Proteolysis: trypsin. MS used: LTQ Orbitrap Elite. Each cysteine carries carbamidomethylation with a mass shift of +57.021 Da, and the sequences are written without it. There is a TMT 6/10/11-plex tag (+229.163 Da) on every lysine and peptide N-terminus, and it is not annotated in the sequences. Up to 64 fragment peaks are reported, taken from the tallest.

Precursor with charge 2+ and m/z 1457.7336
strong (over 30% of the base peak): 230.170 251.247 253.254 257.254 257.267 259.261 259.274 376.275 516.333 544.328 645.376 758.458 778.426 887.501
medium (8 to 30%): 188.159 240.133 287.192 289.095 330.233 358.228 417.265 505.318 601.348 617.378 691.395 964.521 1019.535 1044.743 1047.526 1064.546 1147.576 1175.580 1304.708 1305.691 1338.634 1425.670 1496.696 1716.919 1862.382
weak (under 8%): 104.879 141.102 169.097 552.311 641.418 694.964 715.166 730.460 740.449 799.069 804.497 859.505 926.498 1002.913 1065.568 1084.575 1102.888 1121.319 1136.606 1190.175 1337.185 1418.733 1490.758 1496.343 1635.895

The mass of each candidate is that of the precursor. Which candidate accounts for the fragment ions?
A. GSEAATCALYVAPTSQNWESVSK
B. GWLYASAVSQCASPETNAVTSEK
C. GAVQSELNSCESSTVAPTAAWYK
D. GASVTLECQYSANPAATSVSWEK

Answer: D
Count the b and y ions that match: 3 for A, 4 for B, 3 for C and 20 for D.

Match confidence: 0.99
Marked peaks: internal-PA-CO at 141.10; internal-PA at 169.10; intact tag at 230.17; internal-PAA at 240.13; b1 at 287.19; internal-CQ at 289.10; a2 at 330.23; b2 at 358.23; y1 at 376.28; a3 at 417.27; y2 at 505.32; a4 at 516.33; b4 at 544.33; a5 at 617.38; b5 at 645.38; y3 at 691.40; a6 at 730.46; b6-H2O at 740.45; b6 at 758.46; y4 at 778.43; a7 at 859.51; b7 at 887.50; y6 at 964.52; a8 at 1019.54; b8 at 1047.53; y7 at 1065.57; y8 at 1136.61; b9 at 1175.58; y10 at 1304.71; b10 at 1338.63; y11 at 1418.73; b11 at 1425.67; b12 at 1496.70